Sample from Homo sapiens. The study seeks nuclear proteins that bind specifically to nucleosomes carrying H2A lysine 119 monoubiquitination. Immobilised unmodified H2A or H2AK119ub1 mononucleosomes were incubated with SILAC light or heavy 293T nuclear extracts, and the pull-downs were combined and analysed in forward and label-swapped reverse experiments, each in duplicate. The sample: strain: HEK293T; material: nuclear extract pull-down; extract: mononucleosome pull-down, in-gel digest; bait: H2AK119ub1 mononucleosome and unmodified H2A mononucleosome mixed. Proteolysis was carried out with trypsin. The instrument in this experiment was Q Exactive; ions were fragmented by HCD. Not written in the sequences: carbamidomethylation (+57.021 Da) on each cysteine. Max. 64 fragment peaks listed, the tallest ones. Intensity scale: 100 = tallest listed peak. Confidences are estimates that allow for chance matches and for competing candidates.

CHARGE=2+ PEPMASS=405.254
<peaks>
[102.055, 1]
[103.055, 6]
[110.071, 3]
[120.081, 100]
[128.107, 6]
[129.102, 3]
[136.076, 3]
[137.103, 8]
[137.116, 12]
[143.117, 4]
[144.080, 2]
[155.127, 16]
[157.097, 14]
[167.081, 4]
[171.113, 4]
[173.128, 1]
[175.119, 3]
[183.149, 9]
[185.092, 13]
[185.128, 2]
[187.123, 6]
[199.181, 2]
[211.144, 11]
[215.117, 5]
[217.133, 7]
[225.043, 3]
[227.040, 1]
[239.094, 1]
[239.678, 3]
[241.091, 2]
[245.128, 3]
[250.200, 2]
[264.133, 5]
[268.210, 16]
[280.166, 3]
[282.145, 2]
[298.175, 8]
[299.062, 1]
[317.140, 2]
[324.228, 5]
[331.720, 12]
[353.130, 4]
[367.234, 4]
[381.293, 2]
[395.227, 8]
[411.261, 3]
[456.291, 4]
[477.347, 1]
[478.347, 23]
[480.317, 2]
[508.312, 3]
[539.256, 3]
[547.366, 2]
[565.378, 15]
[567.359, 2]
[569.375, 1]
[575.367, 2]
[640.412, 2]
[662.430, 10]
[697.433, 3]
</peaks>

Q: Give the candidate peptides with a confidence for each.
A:
  FPSPILK[Label:13C(6)15N(2)] (99%)

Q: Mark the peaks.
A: 120.08 is imm. F, 137.12 is y(1)-H2O, 155.13 is y(1), 157.10 is int. PS-CO, 167.08 is int. PS-H2O, 183.15 is int. PI-CO, 185.09 is int. PS, 211.14 is int. PI, 217.13 is a(2), 239.68 is y(4)++, 245.13 is b(2), 250.20 is y(2)-H2O, 264.13 is int. PSP-H2O, 268.21 is y(2), 280.17 is int. SPI-H2O, 282.15 is int. PSP, 298.18 is int. SPI, 324.23 is int. PIL, 331.72 is y(6)++, 381.29 is y(3), 395.23 is int. PSPI, 411.26 is int. SPIL, 478.35 is y(4), 508.31 is int. PSPIL, 547.37 is y(5)-H2O, 565.38 is y(5), 662.43 is y(6)

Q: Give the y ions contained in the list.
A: y1, y2, y3, y4, y5 and y6.

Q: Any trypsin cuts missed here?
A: No.

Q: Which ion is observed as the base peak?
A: For m/z 120.081, the assignment is imm. F: the immonium ion of phenylalanine.

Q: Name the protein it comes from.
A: Retinoblastoma-binding protein 5 (RBBP5, Q15291), residues 106 to 112.